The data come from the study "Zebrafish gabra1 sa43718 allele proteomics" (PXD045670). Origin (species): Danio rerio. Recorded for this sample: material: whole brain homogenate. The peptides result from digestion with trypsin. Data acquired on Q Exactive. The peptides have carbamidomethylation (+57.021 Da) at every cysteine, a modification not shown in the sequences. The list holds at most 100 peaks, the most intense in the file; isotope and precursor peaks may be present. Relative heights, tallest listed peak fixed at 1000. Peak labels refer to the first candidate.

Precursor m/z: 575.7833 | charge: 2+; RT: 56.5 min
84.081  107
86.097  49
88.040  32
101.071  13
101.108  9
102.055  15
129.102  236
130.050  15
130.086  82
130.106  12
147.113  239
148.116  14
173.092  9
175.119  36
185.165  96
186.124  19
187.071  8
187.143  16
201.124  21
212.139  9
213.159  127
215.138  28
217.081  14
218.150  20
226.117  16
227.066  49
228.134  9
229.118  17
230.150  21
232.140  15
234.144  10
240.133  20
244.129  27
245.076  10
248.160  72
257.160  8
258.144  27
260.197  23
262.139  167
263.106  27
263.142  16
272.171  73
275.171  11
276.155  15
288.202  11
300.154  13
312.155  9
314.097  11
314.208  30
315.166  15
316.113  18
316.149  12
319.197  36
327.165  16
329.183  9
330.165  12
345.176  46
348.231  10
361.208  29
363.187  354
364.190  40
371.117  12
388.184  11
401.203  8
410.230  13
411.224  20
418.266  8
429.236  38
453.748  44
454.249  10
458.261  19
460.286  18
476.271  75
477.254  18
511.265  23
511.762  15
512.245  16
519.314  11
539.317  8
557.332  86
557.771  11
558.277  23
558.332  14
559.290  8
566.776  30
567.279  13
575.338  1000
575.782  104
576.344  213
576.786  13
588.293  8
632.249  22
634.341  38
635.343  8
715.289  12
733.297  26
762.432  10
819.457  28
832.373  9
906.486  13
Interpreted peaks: imm K-17 = 84.081, imm D = 88.040, imm K = 101.108, a1 = 102.055, y1-18 = 129.102, b1 = 130.050, y1-17 = 130.086, y1-18 M+1 = 130.106, y1 = 147.113, y1 M+1 = 148.116, a2 = 217.081, b2-18 = 227.066, y2-18 = 230.150, b2 = 245.076, y2 = 248.160, b3-18 = 314.097, int DTV = 316.149, y3 = 319.197, int KDT-18 = 327.165, int KDT = 345.176, b4-18 = 371.117, int DSGK = 388.184, y8^2 = 410.230, y4 = 418.266, y9^2 = 453.748, y9^2 M+1 = 454.249, y10^2 = 511.265, y10^2 M+1 = 511.762, y5 = 519.314, precursor-18^2 = 566.776, precursor-18^2 M+1 = 567.279, precursor^2 = 575.782, b6 = 632.249, y6 = 634.341, y6 M+1 = 635.343, b7-18 = 715.289, b7 = 733.297, y7 = 762.432, y8 = 819.457, b8 = 832.373, y9 = 906.486
Leading candidate: [+42.0106]-SDSGKDTVATK - 0.99
PTMs: acetylation on the N-terminus
Formula: C46H79N13O21
Intensity explained: 33%
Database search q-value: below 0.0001
Protein match: High mobility group protein HMG-I/HMG-Y (hmga1a, Q6NV11)
Protein positions: 2-12
Precursor neutral mass: 1149.552 Da
Stretches of unproven order: none